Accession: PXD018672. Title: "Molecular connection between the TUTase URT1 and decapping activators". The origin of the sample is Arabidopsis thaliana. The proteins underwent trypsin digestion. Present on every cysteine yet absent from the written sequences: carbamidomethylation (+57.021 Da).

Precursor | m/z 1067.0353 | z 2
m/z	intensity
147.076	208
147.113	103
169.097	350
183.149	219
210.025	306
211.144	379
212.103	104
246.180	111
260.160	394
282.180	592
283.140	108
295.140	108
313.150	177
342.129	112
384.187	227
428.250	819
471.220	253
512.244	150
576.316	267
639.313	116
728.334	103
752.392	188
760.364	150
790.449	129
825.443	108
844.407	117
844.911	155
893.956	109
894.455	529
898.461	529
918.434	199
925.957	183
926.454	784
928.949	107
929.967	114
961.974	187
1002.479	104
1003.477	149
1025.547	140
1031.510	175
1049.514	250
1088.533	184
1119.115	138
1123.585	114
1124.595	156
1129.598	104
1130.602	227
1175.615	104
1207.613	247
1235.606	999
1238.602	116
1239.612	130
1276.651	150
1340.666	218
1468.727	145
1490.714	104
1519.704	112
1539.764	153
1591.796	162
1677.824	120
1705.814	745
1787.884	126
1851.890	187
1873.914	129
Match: VSPEDAYRLGFPGTTNPAIQ
Estimated confidence: 90%
Chemical formula: C95H145N25O31 | Calculated mass: 2132.0538 Da | Error: +1.0 ppm | Neutral mass: 2132.056 Da | Peptide ends: one end was not made by the enzyme
Fragment assignments: y1 147.08, b2-H2O 169.10, y2 260.16, internal-PAI 282.18, internal-NPA 283.14, internal-TNP-H2O 295.14, internal-TNP 313.15, internal-PED 342.13, internal-TNPA 384.19, y4 428.25, internal-PGTTN 471.22, b16-H2O++ 844.41, b16-H2O++ isotope 844.91, y9 898.46, b8 918.43, b18-NH3++ 928.95, b9 1031.51, b10 1088.53, a11 1207.61, b11 1235.61, b14 1490.71, a16 1677.82, b16 1705.81, b18 1873.91